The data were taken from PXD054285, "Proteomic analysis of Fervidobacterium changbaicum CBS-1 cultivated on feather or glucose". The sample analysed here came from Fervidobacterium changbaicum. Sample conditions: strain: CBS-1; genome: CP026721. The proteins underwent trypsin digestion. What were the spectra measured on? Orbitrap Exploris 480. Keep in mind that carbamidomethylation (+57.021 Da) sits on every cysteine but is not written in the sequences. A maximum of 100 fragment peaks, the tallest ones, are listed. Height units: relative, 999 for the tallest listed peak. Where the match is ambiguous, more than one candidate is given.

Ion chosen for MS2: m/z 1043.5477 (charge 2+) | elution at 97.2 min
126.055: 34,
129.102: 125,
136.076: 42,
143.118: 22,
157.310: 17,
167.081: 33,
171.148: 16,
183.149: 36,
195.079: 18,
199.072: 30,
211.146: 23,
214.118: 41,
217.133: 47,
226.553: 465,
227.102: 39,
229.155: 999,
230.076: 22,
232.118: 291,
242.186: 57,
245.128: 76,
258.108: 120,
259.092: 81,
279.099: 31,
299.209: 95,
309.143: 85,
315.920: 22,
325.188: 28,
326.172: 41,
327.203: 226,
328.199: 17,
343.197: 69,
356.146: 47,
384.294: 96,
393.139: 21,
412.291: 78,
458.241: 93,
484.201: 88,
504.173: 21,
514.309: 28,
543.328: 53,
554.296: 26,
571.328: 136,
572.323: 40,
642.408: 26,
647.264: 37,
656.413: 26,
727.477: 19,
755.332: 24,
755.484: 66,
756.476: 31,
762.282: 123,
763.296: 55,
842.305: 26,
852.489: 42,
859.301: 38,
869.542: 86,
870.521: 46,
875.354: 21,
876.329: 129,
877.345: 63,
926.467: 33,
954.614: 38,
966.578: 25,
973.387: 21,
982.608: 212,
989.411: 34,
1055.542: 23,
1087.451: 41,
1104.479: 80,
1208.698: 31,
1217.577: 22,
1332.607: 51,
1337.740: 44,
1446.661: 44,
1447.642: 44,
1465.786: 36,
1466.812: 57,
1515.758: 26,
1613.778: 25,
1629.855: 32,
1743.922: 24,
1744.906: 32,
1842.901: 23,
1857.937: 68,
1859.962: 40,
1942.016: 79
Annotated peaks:
- 229.155: y2+
- 343.197: y3+
- 1104.479: y9+
- 1217.577: y10+
- 242.186: b2+
- 299.209: b3+
- 412.291: b4+
- 656.413: b6+
- 755.484: b7+
- 869.542: b8+
- 982.608: b9+
- 1208.698: b11+
- 1337.740: b12+
- 1465.786: b13+
- 1743.922: b15+
- 1857.937: b16+
- 211.146: y2-H2O+
- 325.188: y3-H2O+
- 326.172: y3-NH3+
- 989.411: y8-H2O+
- 1087.451: y9-NH3+
- 852.489: b8-NH3+
- 384.294: a4+
- 954.614: a9+
- 327.203: VNL internal
- 356.146: PEE internal
- 393.139: YDN internal
- 458.241: PFVN internal
- 484.201: PEEQ internal
- 571.328: PFVNL internal
- 647.264: PEEQY internal
- 136.076: imm. Y
Top candidate: LKGIPFVNLPEEQYDNPL, 99%
Molecular formula: C97H148N22O29
Cleavages seen: 12 of 17
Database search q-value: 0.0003
Species: Fervidobacterium changbaicum
Measured neutral mass: 2085.081 Da
Specificity: one end was not made by the enzyme
Stretches of unproven order: L1-K2, P5-F6, P10-E11, Y14-D15, P17-L18